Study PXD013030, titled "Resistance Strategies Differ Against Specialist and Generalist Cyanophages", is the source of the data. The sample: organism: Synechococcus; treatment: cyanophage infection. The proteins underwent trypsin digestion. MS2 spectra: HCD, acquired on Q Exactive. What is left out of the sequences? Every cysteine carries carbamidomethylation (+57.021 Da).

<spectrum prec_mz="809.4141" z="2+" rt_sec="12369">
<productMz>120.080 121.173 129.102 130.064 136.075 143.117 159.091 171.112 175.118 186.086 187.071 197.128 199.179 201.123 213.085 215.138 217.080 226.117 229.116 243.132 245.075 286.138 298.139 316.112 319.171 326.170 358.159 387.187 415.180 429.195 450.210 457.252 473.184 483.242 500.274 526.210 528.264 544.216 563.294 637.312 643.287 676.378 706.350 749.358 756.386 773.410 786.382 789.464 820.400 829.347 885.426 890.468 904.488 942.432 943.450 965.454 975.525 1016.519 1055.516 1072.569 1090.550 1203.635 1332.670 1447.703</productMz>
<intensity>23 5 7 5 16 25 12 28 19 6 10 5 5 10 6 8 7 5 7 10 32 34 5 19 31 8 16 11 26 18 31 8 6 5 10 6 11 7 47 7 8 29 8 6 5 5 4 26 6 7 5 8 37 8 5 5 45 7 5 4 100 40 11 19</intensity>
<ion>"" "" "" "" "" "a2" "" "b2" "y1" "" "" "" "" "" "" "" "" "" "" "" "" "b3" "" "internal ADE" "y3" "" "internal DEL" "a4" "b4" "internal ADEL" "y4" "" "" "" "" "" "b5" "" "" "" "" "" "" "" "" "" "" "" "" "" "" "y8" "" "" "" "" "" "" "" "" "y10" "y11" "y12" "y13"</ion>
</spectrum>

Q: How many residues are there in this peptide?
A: 15 residues.

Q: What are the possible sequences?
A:
1) VADELEADLIVMGSR (85%)

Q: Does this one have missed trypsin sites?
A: Zero.

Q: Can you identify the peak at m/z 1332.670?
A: m/z 1332.670 is y12: the last 12 residues (ELEADLIVMGSR), charge 1+.

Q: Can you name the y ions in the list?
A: y1, y3, y4, y8, y10, y11, y12 and y13.